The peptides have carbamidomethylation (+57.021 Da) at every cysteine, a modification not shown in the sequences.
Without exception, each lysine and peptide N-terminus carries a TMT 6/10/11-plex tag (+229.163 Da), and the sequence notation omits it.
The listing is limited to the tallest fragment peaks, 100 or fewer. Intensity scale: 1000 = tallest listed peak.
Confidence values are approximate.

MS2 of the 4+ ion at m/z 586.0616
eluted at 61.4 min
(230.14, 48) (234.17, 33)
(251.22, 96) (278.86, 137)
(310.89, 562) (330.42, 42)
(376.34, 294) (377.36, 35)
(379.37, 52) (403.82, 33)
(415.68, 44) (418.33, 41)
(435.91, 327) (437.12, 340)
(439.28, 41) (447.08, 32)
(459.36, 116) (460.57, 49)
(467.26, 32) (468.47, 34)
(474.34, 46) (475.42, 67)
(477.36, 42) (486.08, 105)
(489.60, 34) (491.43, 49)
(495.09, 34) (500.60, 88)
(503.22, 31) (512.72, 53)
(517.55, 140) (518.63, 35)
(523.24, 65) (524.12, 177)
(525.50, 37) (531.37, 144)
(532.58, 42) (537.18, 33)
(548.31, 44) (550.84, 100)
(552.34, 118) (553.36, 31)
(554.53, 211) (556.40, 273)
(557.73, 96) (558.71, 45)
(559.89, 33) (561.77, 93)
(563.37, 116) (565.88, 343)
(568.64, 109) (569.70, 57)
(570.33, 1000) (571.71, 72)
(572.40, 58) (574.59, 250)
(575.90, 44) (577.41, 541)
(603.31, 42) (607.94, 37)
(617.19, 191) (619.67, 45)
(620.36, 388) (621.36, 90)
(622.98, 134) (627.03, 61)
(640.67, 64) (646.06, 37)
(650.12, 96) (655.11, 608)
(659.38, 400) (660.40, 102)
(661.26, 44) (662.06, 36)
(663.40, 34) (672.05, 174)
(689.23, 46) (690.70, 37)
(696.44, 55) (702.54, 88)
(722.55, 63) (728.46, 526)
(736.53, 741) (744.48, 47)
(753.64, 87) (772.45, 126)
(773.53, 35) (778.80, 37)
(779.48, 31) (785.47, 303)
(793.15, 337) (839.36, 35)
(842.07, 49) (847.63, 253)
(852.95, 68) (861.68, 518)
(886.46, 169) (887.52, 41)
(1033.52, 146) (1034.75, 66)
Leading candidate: MGLQINFHGDELHPM(ox)K
Confidence: high
Modifications: oxidation on M15 | Chemical formula: C98[13C]8H167N25[15N]2O28S2 | Calculated mass: 2340.2124 Da | Intensity explained: 51% | Measured neutral mass: 2340.217 Da
Fragment assignments: y(1) = 376.34 | y(2) = 523.24 | y(3) = 620.36 | y(3)^2 = 310.89 | y(5)^2 = 435.91 | y(9)^2 = 655.11 | y(9)^3 = 437.12 | y(10)^2 = 728.46 | y(10)^3 = 486.08 | y(11)^2 = 785.47 | y(11)^3 = 524.12 | y(12)^2 = 842.07 | y(12)^3 = 561.77 | b(2) = 418.33 | b(3) = 531.37 | b(4) = 659.38 | b(5) = 772.45 | b(6) = 886.46 | b(7) = 1033.52 | b(10)^2 = 672.05 | b(11)^2 = 736.53 | b(12)^2 = 793.15 | b(13)^2 = 861.68 | y(3)-17 = 603.31 | y(1) iso1 = 377.36 | y(3) iso1 = 621.36 | b(4) iso1 = 660.40 | b(5) iso1 = 773.53 | b(6) iso1 = 887.52

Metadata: Material from Mus musculus was analysed. Sample details: material: liver; strain: Collaborative Cross inbred strains (mixed); mixed: 10 Collaborative Cross mice of both sexes plus pooled reference channel. The protease here was trypsin. Precursors were fragmented using CID; instrument: Orbitrap Fusion Lumos. The fragment scans are low resolution (about ±0.5 m/z).